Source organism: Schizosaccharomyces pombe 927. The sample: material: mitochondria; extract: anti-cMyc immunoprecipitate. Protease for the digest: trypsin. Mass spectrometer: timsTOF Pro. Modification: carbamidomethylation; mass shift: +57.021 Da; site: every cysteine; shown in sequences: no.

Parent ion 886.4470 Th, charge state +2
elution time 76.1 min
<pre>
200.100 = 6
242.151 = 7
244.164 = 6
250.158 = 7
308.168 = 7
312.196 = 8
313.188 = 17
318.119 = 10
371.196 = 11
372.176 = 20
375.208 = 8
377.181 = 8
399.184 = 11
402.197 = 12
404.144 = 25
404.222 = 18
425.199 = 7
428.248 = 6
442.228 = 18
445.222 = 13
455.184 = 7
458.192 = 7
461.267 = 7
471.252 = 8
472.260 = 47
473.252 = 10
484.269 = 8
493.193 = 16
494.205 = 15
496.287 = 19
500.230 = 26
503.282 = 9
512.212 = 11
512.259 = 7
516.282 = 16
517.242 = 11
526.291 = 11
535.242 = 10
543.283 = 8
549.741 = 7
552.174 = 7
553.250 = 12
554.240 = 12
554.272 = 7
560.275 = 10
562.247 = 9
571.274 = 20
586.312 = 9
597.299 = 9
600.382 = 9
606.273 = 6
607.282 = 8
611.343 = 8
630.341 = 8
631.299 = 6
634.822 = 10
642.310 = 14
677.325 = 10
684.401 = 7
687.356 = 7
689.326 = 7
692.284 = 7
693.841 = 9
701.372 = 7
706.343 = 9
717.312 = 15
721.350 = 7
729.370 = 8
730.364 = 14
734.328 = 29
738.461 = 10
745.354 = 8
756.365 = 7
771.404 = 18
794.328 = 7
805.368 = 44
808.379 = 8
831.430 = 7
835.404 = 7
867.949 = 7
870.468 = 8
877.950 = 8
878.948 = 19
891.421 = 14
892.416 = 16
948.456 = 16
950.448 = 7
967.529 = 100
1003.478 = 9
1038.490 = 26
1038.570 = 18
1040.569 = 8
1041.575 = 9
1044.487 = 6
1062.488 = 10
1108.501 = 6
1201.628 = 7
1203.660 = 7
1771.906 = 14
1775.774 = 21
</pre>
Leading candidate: AQIEEYAPVAEVPMPK, confident
Monoisotopic mass: 1770.8862 Da; Explained intensity: 39%; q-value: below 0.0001; Species: Schizosaccharomyces pombe
Peak annotations: b2 at 200.100; y2 at 244.164; b3 at 313.188; int. QIE at 371.196; int. IEE at 372.176; y3 at 375.208; b4-NH3 at 425.199; b4 at 442.228; y4 at 472.260; y9++ at 484.269; int. EEYA at 493.193; int. IEEY at 535.242; b5-NH3 at 554.240; b5 at 571.274; a6 at 706.343; b6-NH3 at 717.312; y13-H2O++ at 721.350; y13++ at 730.364; b6 at 734.328; y7 at 771.404; b7 at 805.368; y8 at 870.468; parent-NH3++ at 877.950; y9 at 967.529; y10 at 1038.570; y11 at 1201.628